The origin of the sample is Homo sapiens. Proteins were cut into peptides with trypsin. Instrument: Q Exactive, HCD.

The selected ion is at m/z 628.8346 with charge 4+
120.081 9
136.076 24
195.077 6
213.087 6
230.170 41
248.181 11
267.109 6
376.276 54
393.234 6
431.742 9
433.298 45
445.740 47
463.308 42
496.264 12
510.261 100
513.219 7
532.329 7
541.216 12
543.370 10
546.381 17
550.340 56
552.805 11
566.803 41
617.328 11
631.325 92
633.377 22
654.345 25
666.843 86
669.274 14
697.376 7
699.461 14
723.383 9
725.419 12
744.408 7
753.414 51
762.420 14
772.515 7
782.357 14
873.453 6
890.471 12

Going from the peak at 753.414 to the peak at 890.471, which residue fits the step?
With a residue mass of 137.059, histidine (H) matches the gap of 137.057.

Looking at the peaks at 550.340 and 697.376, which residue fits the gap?
Spacing 147.036 -> methionine (M) with oxidation, residue mass 147.035.

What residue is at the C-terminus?
Lysine (K)

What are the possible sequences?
{"[+229.1629]-YFNVHELEALLQEM[+15.9949]SSK[+229.1629]": 0.99}

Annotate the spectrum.
120.081 immonium F
136.076 immonium Y
230.170 whole tag
267.109 internal-HE
376.276 y(1)
393.234 b(1)
445.740 b(5)^2+
463.308 y(2)
510.261 b(6)^2+
532.329 y(3)-H2O
550.340 y(3)
566.803 b(7)^2+
631.325 b(8)^2+
633.377 y(4)-CH4SO
654.345 b(3)
666.843 b(9)^2+
697.376 y(4)
723.383 b(10)^2+
725.419 a(4)
753.414 b(4)
762.420 y(5)-CH4SO
873.453 b(5)-NH3
890.471 b(5)